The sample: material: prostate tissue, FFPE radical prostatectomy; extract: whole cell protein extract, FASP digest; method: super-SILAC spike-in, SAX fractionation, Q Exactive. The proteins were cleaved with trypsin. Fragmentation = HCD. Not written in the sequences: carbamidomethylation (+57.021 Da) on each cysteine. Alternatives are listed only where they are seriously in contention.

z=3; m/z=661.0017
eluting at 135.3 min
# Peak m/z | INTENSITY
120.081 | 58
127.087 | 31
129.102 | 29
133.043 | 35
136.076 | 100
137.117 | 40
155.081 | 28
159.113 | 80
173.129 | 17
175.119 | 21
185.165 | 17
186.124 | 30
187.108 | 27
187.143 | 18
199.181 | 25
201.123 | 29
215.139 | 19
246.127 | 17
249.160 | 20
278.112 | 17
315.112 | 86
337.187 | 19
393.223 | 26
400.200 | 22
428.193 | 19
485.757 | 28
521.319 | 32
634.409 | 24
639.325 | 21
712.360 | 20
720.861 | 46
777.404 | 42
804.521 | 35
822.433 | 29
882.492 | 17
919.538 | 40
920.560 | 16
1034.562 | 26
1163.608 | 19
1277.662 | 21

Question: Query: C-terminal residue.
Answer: Arginine (R).

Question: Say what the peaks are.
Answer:
175.119 → y1
393.223 → y3
521.319 → y4
634.409 → y5
919.538 → y8
1034.562 → y9
1163.608 → y10
1277.662 → y11
639.325 → y11²⁺
720.861 → y12²⁺
777.404 → y13²⁺
155.081 → b2
315.112 → b3
428.193 → b4
127.087 → a2
400.200 → a4
278.112 → int YN
120.081 → imm. F
133.043 → imm. C(cam)
136.076 → imm. Y

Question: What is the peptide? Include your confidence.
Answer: GPCIIYNEDN[Deamidated]GIIKAFR
ID confidence: 99%

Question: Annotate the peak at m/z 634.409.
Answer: The ion y5 gives the peak at m/z 634.409; it corresponds to the last 5 residues (IKAFR), charge 1+.